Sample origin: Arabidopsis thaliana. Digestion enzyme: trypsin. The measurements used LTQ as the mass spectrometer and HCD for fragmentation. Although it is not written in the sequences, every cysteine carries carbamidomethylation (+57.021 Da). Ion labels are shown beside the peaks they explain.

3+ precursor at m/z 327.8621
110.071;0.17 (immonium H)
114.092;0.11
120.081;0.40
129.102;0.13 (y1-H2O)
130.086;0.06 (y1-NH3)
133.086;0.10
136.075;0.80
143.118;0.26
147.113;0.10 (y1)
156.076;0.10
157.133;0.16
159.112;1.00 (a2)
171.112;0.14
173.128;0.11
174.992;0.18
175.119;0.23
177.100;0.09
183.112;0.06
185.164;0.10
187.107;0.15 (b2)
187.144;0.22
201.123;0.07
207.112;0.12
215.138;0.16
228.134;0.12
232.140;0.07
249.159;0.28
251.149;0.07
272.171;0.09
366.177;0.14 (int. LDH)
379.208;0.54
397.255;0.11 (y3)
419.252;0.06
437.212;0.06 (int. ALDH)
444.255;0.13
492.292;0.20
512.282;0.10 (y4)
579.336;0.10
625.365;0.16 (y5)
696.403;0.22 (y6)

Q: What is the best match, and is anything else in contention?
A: SVVALDHLK
Posterior probability: 0.99

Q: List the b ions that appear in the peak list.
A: b2.

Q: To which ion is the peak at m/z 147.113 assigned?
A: m/z 147.113 is identified as y1, representing the last residue (K), charge 1+.